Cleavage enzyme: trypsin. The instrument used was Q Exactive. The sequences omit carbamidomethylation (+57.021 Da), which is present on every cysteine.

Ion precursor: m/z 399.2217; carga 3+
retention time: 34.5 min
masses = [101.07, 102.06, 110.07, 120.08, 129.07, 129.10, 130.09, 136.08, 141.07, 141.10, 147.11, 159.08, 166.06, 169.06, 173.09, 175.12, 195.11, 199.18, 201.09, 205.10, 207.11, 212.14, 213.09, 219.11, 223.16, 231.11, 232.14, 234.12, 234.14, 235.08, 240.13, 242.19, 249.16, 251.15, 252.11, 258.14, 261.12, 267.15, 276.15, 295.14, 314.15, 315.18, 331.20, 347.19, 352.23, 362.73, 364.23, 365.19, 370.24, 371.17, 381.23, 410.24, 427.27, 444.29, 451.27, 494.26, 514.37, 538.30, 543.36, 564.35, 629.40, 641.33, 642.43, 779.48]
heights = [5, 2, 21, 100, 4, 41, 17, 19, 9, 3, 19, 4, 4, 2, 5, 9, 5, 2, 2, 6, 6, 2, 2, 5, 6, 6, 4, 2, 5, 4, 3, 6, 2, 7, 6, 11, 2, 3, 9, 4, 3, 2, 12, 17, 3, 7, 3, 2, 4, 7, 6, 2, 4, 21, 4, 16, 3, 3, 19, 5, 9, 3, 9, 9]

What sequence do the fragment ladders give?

The precursor at m/z 399.2217, charge 3+, has a neutral mass of 1194.643 Da.

Here is the y series, read from the C-terminus and starting from water plus a proton (19.018):
y1 147.11: +128.09 = K
y2 276.15: +129.04 = E
y3 347.19: +71.04 = A
y4 494.26: +147.07 = F
y5 641.33: +147.07 = F
Remaining mass between the last y ion and MH+: 554.32 = residues not identified by this step

b series, N-terminal residue first, counted from a proton (1.007):
b2 242.19: +241.18 = a gap (could be K + L/I, in either order)
b3 370.24: +128.05 = Q
b4 427.27: +57.03 = G

The complement of y 641.33 lies 128.06 from b 427.27: Q

Result: [241.18]QGQFFAEK, incomplete where a mass is shown.

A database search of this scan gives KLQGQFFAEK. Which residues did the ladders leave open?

KL accounts for the 241.18 gap (calc. 241.179).
Calculated mass 1194.640 Da; observed 1194.643 Da.

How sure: very strong
Explained peaks: 120.08: imm. F, 129.10: y1-H2O, 147.11: y1, 130.09: y1-NH3, 347.19: y3, 494.26: y4, 258.14: y2-H2O, 276.15: y2, 242.19: b2, 101.07: imm. Q, 427.27: b4, 370.24: b3, 314.15: internal QGQ, 641.33: y5, 352.23: b3-H2O, 538.30: b5-NH3, 102.06: imm. E, 410.24: b4-NH3